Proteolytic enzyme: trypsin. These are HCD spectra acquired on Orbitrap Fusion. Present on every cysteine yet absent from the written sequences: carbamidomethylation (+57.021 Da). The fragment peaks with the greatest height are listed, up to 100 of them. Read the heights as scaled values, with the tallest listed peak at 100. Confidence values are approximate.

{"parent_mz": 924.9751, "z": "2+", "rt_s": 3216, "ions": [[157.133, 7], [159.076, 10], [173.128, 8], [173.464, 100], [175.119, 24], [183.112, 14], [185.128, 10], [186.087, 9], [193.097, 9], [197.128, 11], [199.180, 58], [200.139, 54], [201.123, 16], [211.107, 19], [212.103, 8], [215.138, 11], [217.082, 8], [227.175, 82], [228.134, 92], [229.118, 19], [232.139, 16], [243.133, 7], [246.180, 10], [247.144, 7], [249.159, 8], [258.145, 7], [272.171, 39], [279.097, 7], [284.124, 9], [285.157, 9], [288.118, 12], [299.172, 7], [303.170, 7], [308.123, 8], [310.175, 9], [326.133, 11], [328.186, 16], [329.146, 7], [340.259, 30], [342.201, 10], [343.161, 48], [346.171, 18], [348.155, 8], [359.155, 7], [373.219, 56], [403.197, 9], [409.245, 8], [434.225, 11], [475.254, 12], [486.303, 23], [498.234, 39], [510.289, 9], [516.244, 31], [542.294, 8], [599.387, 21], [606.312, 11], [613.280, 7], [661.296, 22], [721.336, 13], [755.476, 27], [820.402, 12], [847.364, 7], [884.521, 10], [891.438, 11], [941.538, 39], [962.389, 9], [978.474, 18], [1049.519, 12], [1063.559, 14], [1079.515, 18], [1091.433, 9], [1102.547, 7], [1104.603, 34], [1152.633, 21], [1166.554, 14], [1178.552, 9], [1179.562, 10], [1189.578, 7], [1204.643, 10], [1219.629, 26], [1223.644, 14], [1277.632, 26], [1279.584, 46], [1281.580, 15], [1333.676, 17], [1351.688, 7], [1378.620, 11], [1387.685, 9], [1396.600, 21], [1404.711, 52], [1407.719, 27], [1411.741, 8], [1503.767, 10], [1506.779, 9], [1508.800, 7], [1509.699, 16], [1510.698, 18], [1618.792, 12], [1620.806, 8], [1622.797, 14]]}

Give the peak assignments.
{"y4": 434.225, "y6": 606.312, "y7": 721.336, "y8": 820.402, "y9": 891.438, "y10": 978.474, "y11": 1079.515, "y12": 1166.554, "y13": 1281.580, "y14": 1396.600, "y15": 1509.699, "y16": 1622.797, "b2": 227.175, "b3": 340.259, "y2-H2O": 200.139, "y2-NH3": 201.123, "a2": 199.180, "internal-SAV": 258.145, "internal-DTA": 288.118, "internal-ILD": 342.201, "internal-ATDA": 359.155, "y15 13C": 1510.698}

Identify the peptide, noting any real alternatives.
* ILILDDSTSAVDTATDAK, probability 99%

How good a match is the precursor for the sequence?
The m/z should be 924.9755 in theory, so the error is -0.4 ppm.

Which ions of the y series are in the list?
y4, y6, y7, y8, y9, y10, y11, y12, y13, y14, y15 and y16.